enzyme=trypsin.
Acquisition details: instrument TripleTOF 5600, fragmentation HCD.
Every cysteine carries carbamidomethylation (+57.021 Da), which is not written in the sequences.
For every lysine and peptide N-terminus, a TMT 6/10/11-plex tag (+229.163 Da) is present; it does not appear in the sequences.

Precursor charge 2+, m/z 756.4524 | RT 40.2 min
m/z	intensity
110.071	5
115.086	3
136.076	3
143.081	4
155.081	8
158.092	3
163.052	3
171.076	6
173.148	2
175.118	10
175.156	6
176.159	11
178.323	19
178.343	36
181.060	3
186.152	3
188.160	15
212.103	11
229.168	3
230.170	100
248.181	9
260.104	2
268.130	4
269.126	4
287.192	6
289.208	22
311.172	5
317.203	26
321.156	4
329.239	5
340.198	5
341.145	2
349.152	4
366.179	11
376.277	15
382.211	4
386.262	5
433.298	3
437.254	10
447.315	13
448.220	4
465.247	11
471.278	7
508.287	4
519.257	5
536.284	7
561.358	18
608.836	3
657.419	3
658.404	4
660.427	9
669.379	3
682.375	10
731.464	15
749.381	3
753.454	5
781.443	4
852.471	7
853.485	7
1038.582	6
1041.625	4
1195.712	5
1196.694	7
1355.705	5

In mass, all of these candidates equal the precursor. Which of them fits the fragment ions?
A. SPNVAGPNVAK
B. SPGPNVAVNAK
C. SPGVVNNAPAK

SPGPNVAVNAK, choice B. Matches among the b and y ions: 6 for A, 11 for B and 6 for C.

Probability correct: 0.99
Peaks accounted for: 230.170 intact tag | 269.126 GPN internal | 289.208 a1 | 311.172 PNV internal | 317.203 b1 | 366.179 PGPN internal | 376.277 y1 | 382.211 PNVA internal | 386.262 a2 | 447.315 y2 | 465.247 PGPNV internal | 471.278 b3 | 536.284 PGPNVA internal | 561.358 y3 | 660.427 y4 | 682.375 b5 | 731.464 y5 | 781.443 b6 | 1041.625 y8 | 1195.712 y10